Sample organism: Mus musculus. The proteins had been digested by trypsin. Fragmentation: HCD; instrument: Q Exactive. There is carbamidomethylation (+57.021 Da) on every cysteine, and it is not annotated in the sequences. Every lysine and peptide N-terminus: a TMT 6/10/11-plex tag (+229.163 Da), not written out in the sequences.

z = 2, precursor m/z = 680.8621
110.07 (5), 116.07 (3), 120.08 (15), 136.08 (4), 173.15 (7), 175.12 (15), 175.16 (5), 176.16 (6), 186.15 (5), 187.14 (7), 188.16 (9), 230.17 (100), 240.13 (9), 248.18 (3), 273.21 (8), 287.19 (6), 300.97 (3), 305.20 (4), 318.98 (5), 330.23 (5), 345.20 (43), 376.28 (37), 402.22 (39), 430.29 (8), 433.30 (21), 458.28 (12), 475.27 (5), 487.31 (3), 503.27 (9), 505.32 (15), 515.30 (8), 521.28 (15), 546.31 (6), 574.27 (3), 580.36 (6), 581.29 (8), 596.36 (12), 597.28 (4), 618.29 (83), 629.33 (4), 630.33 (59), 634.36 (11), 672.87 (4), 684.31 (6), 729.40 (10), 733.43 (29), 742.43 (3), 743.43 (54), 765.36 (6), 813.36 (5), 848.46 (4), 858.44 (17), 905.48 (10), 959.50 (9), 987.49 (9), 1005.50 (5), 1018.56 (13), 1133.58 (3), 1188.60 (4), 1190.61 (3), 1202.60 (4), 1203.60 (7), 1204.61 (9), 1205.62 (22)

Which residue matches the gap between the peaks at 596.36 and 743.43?
The gap equals 147.07 and corresponds to phenylalanine (F), which has a residue mass of 147.07.

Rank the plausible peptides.
GDTN[Deamidated]FYGK
Posterior probability: 99%

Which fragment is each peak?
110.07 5 unassigned
116.07 3 unassigned
120.08 15 immonium F
136.08 4 immonium Y
173.15 7 unassigned
175.12 15 unassigned
175.16 5 unassigned
176.16 6 unassigned
186.15 5 unassigned
187.14 7 unassigned
188.16 9 unassigned
230.17 100 whole tag
240.13 9 unassigned
248.18 3 unassigned
273.21 8 unassigned
287.19 6 b_1
300.97 3 unassigned
305.20 4 unassigned
318.98 5 unassigned
330.23 5 unassigned
345.20 43 unassigned
376.28 37 y_1
402.22 39 b_2
430.29 8 unassigned
433.30 21 y_2
458.28 12 unassigned
475.27 5 a_3
487.31 3 unassigned
503.27 9 b_3
505.32 15 unassigned
515.30 8 unassigned
521.28 15 unassigned
546.31 6 unassigned
574.27 3 unassigned
580.36 6 unassigned
581.29 8 unassigned
596.36 12 y_3
597.28 4 unassigned
618.29 83 b_4
629.33 4 unassigned
630.33 59 unassigned
634.36 11 unassigned
672.87 4 unassigned
684.31 6 unassigned
729.40 10 unassigned
733.43 29 unassigned
742.43 3 unassigned
743.43 54 y_4
765.36 6 b_5
813.36 5 unassigned
848.46 4 unassigned
858.44 17 unassigned
905.48 10 unassigned
959.50 9 y_6
987.49 9 unassigned
1005.50 5 unassigned
1018.56 13 unassigned
1133.58 3 unassigned
1188.60 4 unassigned
1190.61 3 unassigned
1202.60 4 unassigned
1203.60 7 unassigned
1204.61 9 unassigned
1205.62 22 unassigned

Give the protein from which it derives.
Methylmalonate-semialdehyde/malonate-semialdehyde dehydrogenase [acylating], mitochondrial (Aldh6a1, Q9EQ20), residues 493 to 500.

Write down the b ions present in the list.
b1, b2, b3, b4 and b5.